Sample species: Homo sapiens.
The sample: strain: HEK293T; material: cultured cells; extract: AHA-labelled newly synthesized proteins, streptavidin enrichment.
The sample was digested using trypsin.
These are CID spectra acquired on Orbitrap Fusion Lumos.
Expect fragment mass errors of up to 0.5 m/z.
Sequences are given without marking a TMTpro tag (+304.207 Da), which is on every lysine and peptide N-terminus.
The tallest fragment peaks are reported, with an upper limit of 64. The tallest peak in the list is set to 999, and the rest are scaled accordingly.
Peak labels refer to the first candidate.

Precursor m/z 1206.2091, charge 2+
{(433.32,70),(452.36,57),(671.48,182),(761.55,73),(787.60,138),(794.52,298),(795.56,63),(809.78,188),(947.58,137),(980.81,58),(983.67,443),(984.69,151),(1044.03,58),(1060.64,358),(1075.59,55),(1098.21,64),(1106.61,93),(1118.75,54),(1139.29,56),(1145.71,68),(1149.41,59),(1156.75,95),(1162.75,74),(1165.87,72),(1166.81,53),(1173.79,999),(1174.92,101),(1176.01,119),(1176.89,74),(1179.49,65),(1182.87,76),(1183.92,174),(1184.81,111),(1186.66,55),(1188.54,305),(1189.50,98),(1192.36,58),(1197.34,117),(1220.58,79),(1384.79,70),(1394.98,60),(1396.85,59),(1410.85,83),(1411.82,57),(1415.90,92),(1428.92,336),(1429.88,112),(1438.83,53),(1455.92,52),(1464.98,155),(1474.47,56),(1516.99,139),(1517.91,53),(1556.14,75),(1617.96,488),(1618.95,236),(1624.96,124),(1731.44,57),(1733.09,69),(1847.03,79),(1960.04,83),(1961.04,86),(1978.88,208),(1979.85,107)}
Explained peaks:
b1	452.36
y7	787.60
b4	794.52
b4 M+1	795.56
y12^2+	809.78
y15^2+	980.81
y9	983.67
y9 M+1	984.69
precursor-18^2+	1197.34
b7-18	1410.85
y10	1415.90
b7	1428.92
b7 M+1	1429.88
y11	1516.99
y11 M+1	1517.91
y12	1617.96
y12 M+1	1618.95
b9	1624.96
y13	1733.09
y14	1847.03
y15	1960.04
y15 M+1	1961.04
Top candidate: FLNDTTKPVGLLLSER
Conf.: 0.99
Chemical formula: C97[13C]14H185N23[15N]4O31 | Precursor error: -1.8 ppm | Explained intensity: 41% | Backbone bonds with an ion: 8 of 15 | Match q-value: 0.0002 | From protein: BRCA2 and CDKN1A-interacting protein (BCCIP, Q9P287) | Location: 168-183 | Protein's organism: Homo sapiens | Measured neutral mass: 2410.404 Da